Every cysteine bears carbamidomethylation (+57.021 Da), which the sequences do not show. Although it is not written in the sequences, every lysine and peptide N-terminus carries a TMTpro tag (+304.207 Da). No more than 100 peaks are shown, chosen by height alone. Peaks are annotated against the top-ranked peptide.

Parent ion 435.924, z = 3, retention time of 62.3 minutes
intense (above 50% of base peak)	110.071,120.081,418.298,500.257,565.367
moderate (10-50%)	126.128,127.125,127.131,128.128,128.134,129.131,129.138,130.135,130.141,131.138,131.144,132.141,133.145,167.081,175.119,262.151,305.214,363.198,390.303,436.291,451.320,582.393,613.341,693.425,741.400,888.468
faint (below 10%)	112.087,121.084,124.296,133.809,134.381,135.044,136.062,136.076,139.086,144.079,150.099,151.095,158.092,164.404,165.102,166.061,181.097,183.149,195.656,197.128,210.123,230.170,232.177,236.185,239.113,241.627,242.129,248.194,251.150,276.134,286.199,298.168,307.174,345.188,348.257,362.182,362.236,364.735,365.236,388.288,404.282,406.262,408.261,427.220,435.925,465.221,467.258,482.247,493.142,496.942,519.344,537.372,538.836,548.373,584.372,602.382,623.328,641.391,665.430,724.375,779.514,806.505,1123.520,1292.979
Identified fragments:
110.071  imm(H)
112.087  imm(R-NH3)
120.081  imm(F)
121.084  imm(F) 13C
126.128  reporter
127.125  reporter
127.131  reporter
128.128  reporter
128.134  reporter
129.131  reporter
129.138  reporter
130.135  reporter
130.141  reporter
131.138  reporter
131.144  reporter
132.141  reporter
133.145  reporter
158.092  y1-NH3
175.119  y1
239.113  internal HT
241.627  y4-H2O++
242.129  y4-H2O++ 13C
251.150  internal IH
262.151  y2
276.134  internal FQ
298.168  y5-H2O++
305.214  intact tag
307.174  y5++
345.188  y3-H2O
363.198  y3
390.303  a1
418.298  b1
435.925  precursor+++
482.247  y4-H2O
500.257  y4
537.372  a2
565.367  b2
613.341  y5
665.430  a3
693.425  b3
724.375  y6-NH3
741.400  y6
806.505  b4
888.468  y7
Candidates: {"IFQIHTSR": "99%"}
Modifications: only the fixed ones
Formula: C53[13C]7H97N15[15N]2O15
Share of listed intensity explained: 83%
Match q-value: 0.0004
Protein match: 26S proteasome regulatory subunit 4 (Psmc1, P62193)
Species: Rattus norvegicus

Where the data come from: The material is from Rattus norvegicus. Recorded for this sample: material: hippocampus; time: young adult (8 weeks old at start); extract: phosphopeptide enrichment; tmt mix: ethanol gavage and water gavage rats; fraction: 10. enzyme=trypsin. The measurements were made on Q Exactive HF.